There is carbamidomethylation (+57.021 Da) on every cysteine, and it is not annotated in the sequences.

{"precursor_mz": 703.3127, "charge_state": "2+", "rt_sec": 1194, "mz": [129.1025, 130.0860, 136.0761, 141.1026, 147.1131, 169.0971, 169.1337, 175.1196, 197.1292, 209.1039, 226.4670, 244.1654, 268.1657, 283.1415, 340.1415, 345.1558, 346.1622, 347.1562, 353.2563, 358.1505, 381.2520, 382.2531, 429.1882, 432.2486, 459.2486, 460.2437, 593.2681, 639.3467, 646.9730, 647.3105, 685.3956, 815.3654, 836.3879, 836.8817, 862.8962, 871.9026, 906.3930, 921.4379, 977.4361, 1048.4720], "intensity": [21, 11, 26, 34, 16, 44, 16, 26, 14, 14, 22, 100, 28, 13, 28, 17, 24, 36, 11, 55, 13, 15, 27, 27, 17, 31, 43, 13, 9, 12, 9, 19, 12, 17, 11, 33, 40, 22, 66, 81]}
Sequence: GYHAAGMDEIADR
Confidence in the match: strong, 90%
Runners-up: none
Modifications: none | Formula: C58H88N18O21S | Error: +1.2 ppm | Intensity explained: 37% | Cleavages seen: 5 of 12 | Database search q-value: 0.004
Annotated peaks:
175.1196	y1
906.3930	y8
977.4361	y9
1048.4720	y10
593.2681	y11++
358.1505	b3
429.1882	b4
340.1415	b3-H2O
136.0761	imm. Y

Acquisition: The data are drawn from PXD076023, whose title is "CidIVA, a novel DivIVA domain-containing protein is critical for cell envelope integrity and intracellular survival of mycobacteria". Recorded for this sample: organism: Mycobacterium smegmatis; material: cell lysate immunoprecipitate; treatment: anti-FLAG pull-down; time: 12 h growth. The proteins were cleaved with trypsin. Mass spectrometer: orbitrap. Fragmentation method: HCD.